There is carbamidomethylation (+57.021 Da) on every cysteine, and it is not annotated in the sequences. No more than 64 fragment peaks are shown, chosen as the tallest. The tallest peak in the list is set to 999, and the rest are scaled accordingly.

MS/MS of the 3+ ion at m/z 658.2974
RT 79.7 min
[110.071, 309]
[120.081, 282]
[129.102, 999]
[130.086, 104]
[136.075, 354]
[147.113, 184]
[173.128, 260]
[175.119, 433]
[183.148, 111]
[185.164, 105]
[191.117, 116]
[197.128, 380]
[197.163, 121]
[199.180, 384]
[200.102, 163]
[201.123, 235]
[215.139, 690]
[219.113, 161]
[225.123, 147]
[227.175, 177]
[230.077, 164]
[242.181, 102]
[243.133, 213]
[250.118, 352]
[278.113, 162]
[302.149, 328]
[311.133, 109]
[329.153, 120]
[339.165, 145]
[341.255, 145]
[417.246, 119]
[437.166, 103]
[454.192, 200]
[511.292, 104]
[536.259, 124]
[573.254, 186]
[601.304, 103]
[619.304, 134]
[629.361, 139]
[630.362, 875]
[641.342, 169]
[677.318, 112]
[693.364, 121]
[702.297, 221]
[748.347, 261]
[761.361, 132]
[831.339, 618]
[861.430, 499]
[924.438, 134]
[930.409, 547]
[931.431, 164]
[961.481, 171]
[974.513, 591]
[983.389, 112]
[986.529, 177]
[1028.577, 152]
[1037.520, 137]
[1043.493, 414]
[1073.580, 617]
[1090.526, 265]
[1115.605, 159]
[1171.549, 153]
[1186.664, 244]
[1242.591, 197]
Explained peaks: {"a2": 215.139, "y6": 831.339, "y1": 175.119, "Imm-H": 110.071, "y5": 702.297, "b2": 243.133, "b4-18": 454.192, "y10": 1242.591, "y4": 573.254, "y9": 1171.549, "b2-18": 225.123, "b3-18": 339.165, "y11-17^2": 677.318}
Match: ELNDMQAQLVEECTHR (confidence 99%)
Mods: only the fixed ones; Elemental formula: C79H129N25O30S2; Calculated mass: 1971.8779 Da; Mass error: -3.8 ppm; Protein: Rho-associated protein kinase 1 (Rock1, P70335); Position in protein: 1058-1073; Taxon: Mus musculus

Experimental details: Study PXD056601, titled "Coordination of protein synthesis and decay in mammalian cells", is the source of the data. Material from Mus musculus was analysed. Digestion of the proteins employed trypsin. The measurements used Orbitrap Exploris 480 as the mass spectrometer and HCD for fragmentation.